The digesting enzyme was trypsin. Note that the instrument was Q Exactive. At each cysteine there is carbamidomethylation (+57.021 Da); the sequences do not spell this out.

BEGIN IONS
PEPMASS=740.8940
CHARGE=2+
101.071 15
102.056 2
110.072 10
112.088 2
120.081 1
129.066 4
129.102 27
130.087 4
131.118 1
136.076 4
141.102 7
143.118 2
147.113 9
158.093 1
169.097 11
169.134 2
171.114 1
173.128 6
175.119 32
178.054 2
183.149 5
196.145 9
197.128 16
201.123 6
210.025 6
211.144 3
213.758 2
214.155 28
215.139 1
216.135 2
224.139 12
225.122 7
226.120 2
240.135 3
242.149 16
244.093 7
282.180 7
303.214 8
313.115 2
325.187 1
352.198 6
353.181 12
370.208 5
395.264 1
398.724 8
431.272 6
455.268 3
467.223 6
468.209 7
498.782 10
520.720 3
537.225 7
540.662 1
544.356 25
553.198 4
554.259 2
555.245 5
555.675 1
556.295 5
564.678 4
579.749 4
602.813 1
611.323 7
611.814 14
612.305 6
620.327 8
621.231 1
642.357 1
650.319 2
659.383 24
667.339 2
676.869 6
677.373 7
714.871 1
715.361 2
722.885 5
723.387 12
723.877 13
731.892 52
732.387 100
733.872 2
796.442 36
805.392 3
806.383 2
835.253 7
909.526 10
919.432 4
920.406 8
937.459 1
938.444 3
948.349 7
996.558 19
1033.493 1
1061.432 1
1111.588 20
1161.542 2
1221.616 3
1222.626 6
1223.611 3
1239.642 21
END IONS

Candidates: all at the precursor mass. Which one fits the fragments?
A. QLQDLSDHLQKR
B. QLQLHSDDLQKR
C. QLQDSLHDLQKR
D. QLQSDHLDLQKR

Choice C (QLQDSLHDLQKR).

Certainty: confident, 99%
Annotation: 101.071 [a1] | 110.072 [imm H] | 112.088 [imm R-NH3] | 158.093 [y1-NH3] | 173.128 [int. SL-CO] | 175.119 [y1] | 201.123 [int. SL] | 214.155 [a2] | 224.139 [b2-H2O] | 225.122 [b2-NH3] | 242.149 [b2] | 244.093 [int. QD] | 303.214 [y2] | 352.198 [b3-H2O] | 353.181 [b3-NH3] | 370.208 [b3] | 398.724 [y6^2] | 431.272 [y3] | 455.268 [y7^2] | 467.223 [b4-H2O] | 468.209 [b4-NH3] | 498.782 [y8^2] | 544.356 [y4] | 554.259 [b5-H2O] | 555.245 [b5-NH3] | 556.295 [y9^2] | 611.323 [y10-H2O^2] | 611.814 [y10-NH3^2] | 620.327 [y10^2] | 642.357 [y5-NH3] | 659.383 [y5] | 667.339 [b6-H2O] | 676.869 [y11^2] | 677.373 [y11^2 iso1] | 731.892 [parent-H2O^2] | 732.387 [parent-NH3^2] | 796.442 [y6] | 909.526 [y7] | 919.432 [b8-H2O] | 920.406 [b8-NH3] | 996.558 [y8] | 1033.493 [b9-NH3] | 1111.588 [y9] | 1161.542 [b10-NH3] | 1222.626 [y10-NH3] | 1239.642 [y10]